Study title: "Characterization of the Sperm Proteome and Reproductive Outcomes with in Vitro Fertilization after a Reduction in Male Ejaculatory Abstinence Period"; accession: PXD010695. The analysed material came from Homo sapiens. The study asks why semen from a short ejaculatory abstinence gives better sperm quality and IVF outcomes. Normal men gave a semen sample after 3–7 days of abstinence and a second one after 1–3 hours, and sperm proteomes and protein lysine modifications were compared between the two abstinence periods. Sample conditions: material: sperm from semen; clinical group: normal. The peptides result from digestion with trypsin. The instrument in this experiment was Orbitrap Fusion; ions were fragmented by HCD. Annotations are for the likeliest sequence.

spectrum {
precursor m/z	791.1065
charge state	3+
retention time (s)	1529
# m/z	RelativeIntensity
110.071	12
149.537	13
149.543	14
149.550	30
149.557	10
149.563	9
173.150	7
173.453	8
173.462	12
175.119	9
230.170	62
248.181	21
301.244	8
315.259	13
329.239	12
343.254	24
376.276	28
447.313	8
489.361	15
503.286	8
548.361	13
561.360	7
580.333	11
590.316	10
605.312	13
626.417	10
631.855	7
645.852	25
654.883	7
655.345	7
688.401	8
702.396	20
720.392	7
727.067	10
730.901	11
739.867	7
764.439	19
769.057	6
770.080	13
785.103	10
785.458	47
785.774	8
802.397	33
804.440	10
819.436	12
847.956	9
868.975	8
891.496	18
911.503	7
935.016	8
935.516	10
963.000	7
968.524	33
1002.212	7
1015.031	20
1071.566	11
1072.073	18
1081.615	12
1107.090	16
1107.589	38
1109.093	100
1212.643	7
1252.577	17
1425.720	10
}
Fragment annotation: 230.170 tag ion, 315.259 a(1), 343.254 b(1), 376.276 y(1), 447.313 y(2), 503.286 b(2), 548.361 y(3), 580.333 b(6)^2+, 590.316 b(3), 645.852 b(7)^2+, 702.396 b(8)^2+, 730.901 b(9)^2+, 764.439 y(5), 785.103 precursor-H2O^3+, 785.458 y(10)^2+, 802.397 b(5), 804.440 b(10)^2+, 847.956 b(11)^2+, 891.496 y(12)^2+, 911.503 y(6), 935.016 y(13)^2+, 935.516 y(13)^2+ isotope, 963.000 b(13)^2+, 968.524 y(7), 1015.031 y(14)^2+, 1081.615 y(8), 1212.643 y(9)
Possible peptides: {"[TMT6plex]-IC[Carbamidomethyl]SPDK[TMT6plex]MIGFSETAK[TMT6plex]": "99%"}
Monoisotopic mass: 2370.2896 Da | Precursor error: +3.4 ppm | Cleavages seen: 13 of 14 | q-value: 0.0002 | Source protein: Vesicle-fusing ATPase (NSF, P46459) | Order not shown by the fragments: P4-D5